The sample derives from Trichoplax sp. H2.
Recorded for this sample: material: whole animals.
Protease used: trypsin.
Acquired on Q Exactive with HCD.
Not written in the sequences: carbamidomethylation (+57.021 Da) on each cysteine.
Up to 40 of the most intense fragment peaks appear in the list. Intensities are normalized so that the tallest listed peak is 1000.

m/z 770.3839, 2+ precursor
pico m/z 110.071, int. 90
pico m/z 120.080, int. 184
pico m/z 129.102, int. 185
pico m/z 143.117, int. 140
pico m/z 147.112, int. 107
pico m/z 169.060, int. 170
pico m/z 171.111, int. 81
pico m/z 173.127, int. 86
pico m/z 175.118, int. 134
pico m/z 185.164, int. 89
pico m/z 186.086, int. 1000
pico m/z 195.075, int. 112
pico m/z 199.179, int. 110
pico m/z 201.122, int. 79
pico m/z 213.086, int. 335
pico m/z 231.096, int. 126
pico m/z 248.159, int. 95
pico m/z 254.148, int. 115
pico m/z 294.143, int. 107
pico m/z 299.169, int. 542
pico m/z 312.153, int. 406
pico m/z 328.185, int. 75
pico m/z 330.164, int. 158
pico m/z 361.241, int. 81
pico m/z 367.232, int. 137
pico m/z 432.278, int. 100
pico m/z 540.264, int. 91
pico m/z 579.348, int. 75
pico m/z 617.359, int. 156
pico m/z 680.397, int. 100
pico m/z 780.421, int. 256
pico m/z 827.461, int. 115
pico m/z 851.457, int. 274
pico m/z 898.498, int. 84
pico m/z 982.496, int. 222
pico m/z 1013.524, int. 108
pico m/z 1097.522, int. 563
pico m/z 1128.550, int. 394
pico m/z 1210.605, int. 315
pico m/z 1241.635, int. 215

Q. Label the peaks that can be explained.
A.
| m/z | ion |
|---|---|
| 175.118 | y1 |
| 617.359 | y5 |
| 780.421 | y6 |
| 851.457 | y7 |
| 982.496 | y8 |
| 1097.522 | y9 |
| 1210.605 | y10 |
| 231.096 | b2 |
| 330.164 | b3 |
| 213.086 | b2-H2O |
| 312.153 | b3-H2O |
| 540.264 | b5-H2O |
| 328.185 | internal-VID |

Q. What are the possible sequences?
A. ETVIDMAYSLIER
Posterior probability: 0.90
Not ruled out: none found